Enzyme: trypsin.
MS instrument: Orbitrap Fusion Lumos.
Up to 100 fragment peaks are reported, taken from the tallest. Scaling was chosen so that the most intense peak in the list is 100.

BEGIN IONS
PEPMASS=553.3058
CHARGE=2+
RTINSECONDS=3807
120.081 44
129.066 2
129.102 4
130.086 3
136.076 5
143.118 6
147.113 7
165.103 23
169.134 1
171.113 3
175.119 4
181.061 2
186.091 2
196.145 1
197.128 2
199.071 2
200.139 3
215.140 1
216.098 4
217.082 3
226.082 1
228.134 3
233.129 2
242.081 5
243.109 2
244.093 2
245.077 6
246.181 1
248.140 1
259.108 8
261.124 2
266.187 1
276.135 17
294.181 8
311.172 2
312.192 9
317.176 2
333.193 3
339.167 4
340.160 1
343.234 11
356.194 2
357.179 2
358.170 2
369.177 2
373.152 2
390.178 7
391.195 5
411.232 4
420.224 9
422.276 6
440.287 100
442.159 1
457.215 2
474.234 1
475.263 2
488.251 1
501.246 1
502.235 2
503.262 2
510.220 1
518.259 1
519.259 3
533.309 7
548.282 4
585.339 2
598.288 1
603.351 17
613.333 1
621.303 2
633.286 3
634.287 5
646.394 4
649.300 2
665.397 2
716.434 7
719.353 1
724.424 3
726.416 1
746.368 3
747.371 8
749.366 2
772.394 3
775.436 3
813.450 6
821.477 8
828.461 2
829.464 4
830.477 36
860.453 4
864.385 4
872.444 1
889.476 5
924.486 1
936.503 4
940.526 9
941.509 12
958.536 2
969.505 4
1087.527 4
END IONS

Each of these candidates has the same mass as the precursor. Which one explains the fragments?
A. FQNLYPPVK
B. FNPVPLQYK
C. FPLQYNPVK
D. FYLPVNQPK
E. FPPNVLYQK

A

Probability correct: 99%
Ion assignments: y4 = 440.29, immonium F = 120.08, y7 = 830.48, b2 = 276.14, y5 = 603.35, y8-NH3 = 941.51, y3 = 343.23, b2-NH3 = 259.11, PPV internal = 294.18, y1 = 147.11, b3 = 390.18, y6 = 716.43, y4-H2O = 422.28, y7-NH3 = 813.45, immonium Y = 136.08, NLY internal = 391.20, y1-H2O = 129.10, y1-NH3 = 130.09, NL internal = 228.13, QNLY internal = 519.26, NL-CO internal = 200.14, PV internal = 197.13, b4 = 503.26, QN internal = 243.11, y8 = 958.54, a4 = 475.26, YP-CO internal = 233.13, b3-NH3 = 373.15, b5-NH3 = 649.30, YP internal = 261.12, QNL internal = 356.19, NLYP internal = 488.25, y2 = 246.18, PV-CO internal = 169.13, a2 = 248.14
Likely interfering peptide: TNNEIISWK/2 at m/z 552.79, with b2 = 216.10, y2 = 333.19, y3 = 420.22, y4 = 533.31, y5 = 646.39, y6 = 775.44, y7 = 889.48